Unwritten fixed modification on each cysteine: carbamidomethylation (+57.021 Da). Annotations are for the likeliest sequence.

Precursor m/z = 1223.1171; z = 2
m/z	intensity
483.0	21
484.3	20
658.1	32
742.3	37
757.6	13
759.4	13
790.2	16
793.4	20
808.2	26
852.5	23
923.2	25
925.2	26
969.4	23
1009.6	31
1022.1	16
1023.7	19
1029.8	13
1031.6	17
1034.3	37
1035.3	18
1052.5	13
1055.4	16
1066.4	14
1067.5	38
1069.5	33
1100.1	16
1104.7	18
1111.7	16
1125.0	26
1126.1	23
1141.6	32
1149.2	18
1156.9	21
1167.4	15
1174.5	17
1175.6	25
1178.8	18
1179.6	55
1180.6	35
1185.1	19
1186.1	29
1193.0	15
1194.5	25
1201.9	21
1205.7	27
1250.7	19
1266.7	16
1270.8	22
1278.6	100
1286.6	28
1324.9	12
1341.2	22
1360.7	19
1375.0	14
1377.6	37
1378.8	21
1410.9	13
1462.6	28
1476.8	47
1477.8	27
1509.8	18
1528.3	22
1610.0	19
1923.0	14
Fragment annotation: b7 742.3 | y8 808.2 | b8-H2O or y17^2 852.5 | b9 969.4 | y11 1066.4 | y21^2 1067.5 | y22^2 1125.0 | b11 1167.4 | y12 1179.6 | y12 M+1 1180.6 | b12 1266.7 | y13 1278.6 | y14 1377.6 | y14 M+1 1378.8 | y15 1476.8 | y15 M+1 1477.8
Proposed peptides: {"VPDPFADQVVVVIGNSSSGSDISR": "85%"}
Theoretical neutral mass: 2444.2183 Da
Backbone bonds with an ion: 9 of 23
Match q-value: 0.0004
Neutral mass: 2444.220 Da
Order not shown by the fragments: V1-P2, P4-D7, Q8-V9, G14-S16, S17-R24

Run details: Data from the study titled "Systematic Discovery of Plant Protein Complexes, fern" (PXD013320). Sample species: Ceratopteris richardii. Proteins were proteolysed with trypsin. Mass spectrometer used: Orbitrap Fusion. Low-resolution MS/MS; allow 0.5 m/z on fragment masses.